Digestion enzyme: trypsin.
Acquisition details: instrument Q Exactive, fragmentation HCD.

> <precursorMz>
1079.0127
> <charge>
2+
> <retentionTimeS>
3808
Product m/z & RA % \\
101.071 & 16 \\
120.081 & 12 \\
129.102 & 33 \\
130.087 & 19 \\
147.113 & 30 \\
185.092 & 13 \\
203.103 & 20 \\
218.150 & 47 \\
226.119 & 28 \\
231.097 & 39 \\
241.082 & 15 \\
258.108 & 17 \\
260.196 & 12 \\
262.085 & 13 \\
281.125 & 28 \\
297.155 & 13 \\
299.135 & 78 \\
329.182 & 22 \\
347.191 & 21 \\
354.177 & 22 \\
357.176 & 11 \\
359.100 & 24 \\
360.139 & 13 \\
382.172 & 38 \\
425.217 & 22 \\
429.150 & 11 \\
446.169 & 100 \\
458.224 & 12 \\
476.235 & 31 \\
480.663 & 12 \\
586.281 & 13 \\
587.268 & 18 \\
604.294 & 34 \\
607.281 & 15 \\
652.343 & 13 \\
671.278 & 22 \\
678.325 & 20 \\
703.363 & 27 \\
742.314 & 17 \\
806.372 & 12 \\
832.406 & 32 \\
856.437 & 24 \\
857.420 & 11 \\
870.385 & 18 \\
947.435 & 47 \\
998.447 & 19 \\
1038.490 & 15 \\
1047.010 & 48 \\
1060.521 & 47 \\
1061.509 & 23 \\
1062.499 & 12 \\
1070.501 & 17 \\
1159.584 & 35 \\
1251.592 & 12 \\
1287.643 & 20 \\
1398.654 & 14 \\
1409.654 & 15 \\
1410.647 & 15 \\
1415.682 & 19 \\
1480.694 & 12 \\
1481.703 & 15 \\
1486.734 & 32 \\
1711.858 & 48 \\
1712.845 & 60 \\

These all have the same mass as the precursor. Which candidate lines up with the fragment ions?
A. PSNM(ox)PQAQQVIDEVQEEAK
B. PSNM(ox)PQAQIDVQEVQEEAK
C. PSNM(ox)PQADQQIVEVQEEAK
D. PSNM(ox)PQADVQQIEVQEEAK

Choice A (PSNM(ox)PQAQQVIDEVQEEAK).

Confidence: 99%
Fragment annotation: 147.113 = y1; 218.150 = y2; 347.191 = y3; 476.235 = y4; 604.294 = y5; 703.363 = y6; 832.406 = y7; 947.435 = y8; 1060.521 = y9; 1159.584 = y10; 1287.643 = y11; 1415.682 = y12; 1486.734 = y13; 1711.858 = y15; 856.437 = y15++; 185.092 = b2; 299.135 = b3; 446.169 = b4; 671.278 = b6; 742.314 = b7; 870.385 = b8; 998.447 = b9; 129.102 = y1-H2O; 130.087 = y1-NH3; 329.182 = y3-H2O; 458.224 = y4-H2O; 586.281 = y5-H2O; 587.268 = y5-NH3; 1398.654 = y12-NH3; 281.125 = b3-H2O; 382.172 = b4-CH4SO; 429.150 = b4-NH3; 607.281 = b6-CH4SO; 678.325 = b7-CH4SO; 1047.010 = p-CH4SO++; 1070.501 = p-NH3++; 226.119 = int. PQ; 258.108 = int. QE; 262.085 = int. NM(ox); 297.155 = int. PQA; 357.176 = int. EVQ; 425.217 = int. PQAQ; 652.343 = int. PQAQQV; 101.071 = imm(Q)